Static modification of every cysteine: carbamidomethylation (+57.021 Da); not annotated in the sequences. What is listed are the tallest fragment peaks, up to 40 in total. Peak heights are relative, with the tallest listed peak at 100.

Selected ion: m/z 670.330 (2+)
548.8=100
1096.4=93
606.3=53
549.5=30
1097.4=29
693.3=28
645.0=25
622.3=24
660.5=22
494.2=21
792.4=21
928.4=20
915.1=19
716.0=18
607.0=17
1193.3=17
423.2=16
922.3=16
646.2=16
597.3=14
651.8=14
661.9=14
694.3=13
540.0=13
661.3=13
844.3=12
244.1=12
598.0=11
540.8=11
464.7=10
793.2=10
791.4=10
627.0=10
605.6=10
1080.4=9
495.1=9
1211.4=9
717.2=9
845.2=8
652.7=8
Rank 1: KDPAHDEESALK
Conf.: 99%
Not ruled out: none in contention
PTMs: none
Elemental formula: C56H90N16O22
Explained intensity: 46%
Backbone bonds with an ion: 6 of 11
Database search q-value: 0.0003
Order not fixed by the main ion series: P3-A4, D6-E8, S9-A10, L11-K12
Marked peaks:
548.8=100 "y10++"
1096.4=93 "y10"
606.3=53 "y11++"
549.5=30 "n/a"
1097.4=29 "y10 13C"
693.3=28 "n/a"
645.0=25 "n/a"
622.3=24 "n/a"
660.5=22 "n/a"
494.2=21 "n/a"
792.4=21 "n/a"
928.4=20 "y8"
915.1=19 "n/a"
716.0=18 "n/a"
607.0=17 "n/a"
1193.3=17 "n/a"
423.2=16 "n/a"
922.3=16 "b8"
646.2=16 "n/a"
597.3=14 "b11++ or y11-H2O++"
651.8=14 "n/a"
661.9=14 "n/a"
694.3=13 "n/a"
540.0=13 "n/a"
661.3=13 "n/a"
844.3=12 "n/a"
244.1=12 "b2"
598.0=11 "n/a"
540.8=11 "n/a"
464.7=10 "y8++"
793.2=10 "n/a"
791.4=10 "y7"
627.0=10 "n/a"
605.6=10 "n/a"
1080.4=9 "b10"
495.1=9 "n/a"
1211.4=9 "y11"
717.2=9 "n/a"
845.2=8 "n/a"
652.7=8 "n/a"

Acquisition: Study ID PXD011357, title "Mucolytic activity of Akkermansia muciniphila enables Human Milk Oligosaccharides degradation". Species of origin: Akkermansia muciniphila ATCC BAA-835. Experimental condition: strain: Muc T (ATCC BAA-835); material: cells; genotype: wild type; medium: basal medium with 0.5% purified mucin; time: 15 h. Proteins were digested with trypsin. Instrument and fragmentation method: LTQ Orbitrap, CID. Fragment m/z values are accurate only to about 0.5.